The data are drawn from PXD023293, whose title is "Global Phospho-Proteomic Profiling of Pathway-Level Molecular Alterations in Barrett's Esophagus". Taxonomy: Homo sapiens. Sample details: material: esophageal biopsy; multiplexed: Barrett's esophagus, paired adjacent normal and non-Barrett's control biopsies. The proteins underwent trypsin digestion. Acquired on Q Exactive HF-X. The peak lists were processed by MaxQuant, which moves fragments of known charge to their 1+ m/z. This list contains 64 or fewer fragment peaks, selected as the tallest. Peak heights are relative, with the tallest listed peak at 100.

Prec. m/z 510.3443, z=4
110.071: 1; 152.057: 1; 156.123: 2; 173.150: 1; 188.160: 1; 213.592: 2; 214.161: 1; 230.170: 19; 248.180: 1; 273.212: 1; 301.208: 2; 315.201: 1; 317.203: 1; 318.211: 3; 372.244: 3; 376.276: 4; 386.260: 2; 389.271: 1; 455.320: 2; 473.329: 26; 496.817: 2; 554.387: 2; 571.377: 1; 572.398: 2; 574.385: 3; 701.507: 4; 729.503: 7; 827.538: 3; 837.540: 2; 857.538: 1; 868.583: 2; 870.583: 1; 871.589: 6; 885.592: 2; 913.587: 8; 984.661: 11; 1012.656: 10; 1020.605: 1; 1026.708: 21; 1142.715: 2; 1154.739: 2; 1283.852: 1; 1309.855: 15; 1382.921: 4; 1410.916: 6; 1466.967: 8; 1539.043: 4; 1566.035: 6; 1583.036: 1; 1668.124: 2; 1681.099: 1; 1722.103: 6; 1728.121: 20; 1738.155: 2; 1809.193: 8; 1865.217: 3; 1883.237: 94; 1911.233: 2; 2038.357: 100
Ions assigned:
m/z 230.170: intact tag
m/z 273.212: a1
m/z 301.208: b1
m/z 372.244: b2
m/z 376.276: y1
m/z 455.320: y2-18
m/z 473.329: y2
m/z 554.387: y3-18
m/z 572.398: y3
m/z 701.507: a3
m/z 729.503: b3
m/z 837.540: int(PSVPK[TMT6plex]V)
m/z 885.592: a5
m/z 913.587: b5
m/z 984.661: a6
m/z 1012.656: b6
m/z 1026.708: y5
m/z 1309.855: y8
m/z 1466.967: b8
m/z 1566.035: b9
m/z 1738.155: y10
m/z 2038.357: p
Peptide candidates:
1. [TMT6plex]-AAK[TMT6plex]PSVPK[TMT6plex]VPK[TMT6plex] - 99%
Modified residues: a TMT 6/10/11-plex tag on the N-terminus, a TMT 6/10/11-plex tag on K3, a TMT 6/10/11-plex tag on K8 and a TMT 6/10/11-plex tag on K11 | Molecular formula: C84[13C]16H172N18[15N]4O21 | Calculated mass: 2037.3486 Da | Matched intensity: 57% | Cleavages seen: 8 of 10 | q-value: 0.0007 | Protein: Histone H1.10 (H1-10, Q92522) | Organism: Homo sapiens | Order not shown by the fragments: P4-S5, P7-K8